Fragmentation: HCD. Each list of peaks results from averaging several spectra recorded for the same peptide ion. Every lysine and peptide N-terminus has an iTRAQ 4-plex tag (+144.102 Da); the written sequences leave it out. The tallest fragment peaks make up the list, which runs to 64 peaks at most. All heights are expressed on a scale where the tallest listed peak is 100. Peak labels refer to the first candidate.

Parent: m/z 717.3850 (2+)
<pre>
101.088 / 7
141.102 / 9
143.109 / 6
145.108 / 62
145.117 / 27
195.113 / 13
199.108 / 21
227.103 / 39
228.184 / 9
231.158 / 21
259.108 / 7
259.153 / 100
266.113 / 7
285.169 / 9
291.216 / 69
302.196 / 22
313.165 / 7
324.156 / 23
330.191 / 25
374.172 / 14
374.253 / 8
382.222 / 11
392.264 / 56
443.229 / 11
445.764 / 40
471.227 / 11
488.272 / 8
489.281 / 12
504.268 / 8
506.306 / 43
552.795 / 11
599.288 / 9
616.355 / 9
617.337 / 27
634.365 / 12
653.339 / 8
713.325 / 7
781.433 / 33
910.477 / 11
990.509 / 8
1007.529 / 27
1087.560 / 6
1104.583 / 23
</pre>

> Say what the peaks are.
145.108 intact tag, 195.113 int(PP), 199.108 int(PE-CO), 227.103 int(PE), 231.158 a1, 259.153 b1, 291.216 y1, 302.196 a2, 313.165 b2-NH3, 324.156 int(PPE), 330.191 b2, 374.172 int(PEF), 374.253 y2-H2O, 392.264 y2, 471.227 int(PPEF), 489.281 y3-NH3, 504.268 y7++, 506.306 y3, 552.795 y8++, 599.288 int(PPEFQ), 616.355 y4-H2O, 617.337 y4-NH3, 634.365 y4, 653.339 b5, 713.325 int(PPEFQN), 781.433 y5, 910.477 y6, 990.509 y7-NH3, 1007.529 y7, 1087.560 y8-NH3, 1104.583 y8

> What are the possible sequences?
{"NAPPEFQNTK": 0.99}